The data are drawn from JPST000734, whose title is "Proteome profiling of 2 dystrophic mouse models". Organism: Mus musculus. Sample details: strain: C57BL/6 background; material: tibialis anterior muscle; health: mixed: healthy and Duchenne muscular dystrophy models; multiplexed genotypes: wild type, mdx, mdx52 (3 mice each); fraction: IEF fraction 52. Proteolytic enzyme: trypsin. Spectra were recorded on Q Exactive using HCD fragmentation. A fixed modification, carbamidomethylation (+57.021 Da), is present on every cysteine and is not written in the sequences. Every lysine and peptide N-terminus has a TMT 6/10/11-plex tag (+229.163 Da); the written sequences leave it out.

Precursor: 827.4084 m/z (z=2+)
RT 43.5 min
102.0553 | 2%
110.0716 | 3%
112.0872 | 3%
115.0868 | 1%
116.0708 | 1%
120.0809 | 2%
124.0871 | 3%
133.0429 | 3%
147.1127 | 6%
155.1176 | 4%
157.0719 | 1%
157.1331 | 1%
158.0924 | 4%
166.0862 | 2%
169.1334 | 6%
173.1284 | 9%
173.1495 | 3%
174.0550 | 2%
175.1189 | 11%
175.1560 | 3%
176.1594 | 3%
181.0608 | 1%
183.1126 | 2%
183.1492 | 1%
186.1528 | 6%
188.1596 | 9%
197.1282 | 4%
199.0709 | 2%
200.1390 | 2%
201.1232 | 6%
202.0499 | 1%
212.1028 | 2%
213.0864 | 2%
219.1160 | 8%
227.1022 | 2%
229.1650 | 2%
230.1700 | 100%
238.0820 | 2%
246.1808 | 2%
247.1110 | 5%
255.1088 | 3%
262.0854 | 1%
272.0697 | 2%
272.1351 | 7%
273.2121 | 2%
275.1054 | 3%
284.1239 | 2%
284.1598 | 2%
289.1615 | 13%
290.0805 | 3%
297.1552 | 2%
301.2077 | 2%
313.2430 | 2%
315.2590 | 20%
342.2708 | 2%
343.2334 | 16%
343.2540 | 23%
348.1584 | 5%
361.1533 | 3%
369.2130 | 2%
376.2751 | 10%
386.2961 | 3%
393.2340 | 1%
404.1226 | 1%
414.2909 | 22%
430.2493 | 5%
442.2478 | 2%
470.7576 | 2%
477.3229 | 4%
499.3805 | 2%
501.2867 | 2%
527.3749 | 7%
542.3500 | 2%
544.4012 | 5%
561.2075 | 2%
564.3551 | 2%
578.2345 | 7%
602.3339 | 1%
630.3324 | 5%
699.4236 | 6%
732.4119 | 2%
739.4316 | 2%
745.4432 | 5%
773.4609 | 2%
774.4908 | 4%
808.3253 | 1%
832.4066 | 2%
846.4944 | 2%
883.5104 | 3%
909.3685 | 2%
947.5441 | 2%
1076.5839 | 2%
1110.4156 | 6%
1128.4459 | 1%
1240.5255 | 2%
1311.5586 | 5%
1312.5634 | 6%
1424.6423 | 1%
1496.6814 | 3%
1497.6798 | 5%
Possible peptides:
1. IAIW(+31.99)TTECENR | very likely
Precursor error: -0.5 ppm | Matched intensity: 53% | Measured neutral mass: 1652.802 Da | Stretches of unproven order: C8-E9
Fragment annotation:
E immonium 102.06
R-NH3 immonium 112.09
C(cam) immonium 133.04
y1-NH3 158.09
y1 175.12
cleaved tag 230.17
y2-NH3 272.14
y2 289.16
a1 315.26
b1 343.25
a2 386.30
int. CEN 404.12
b2 414.29
a3 499.38
b3 527.37
y4-NH3 561.21
y4 578.23
b4 745.44
y6 808.33
b5 846.49
y7 909.37
b6 947.54
b7 1076.58
y8-NH3 1110.42
y9 1240.53
y10 1311.56
y10 iso1 1312.56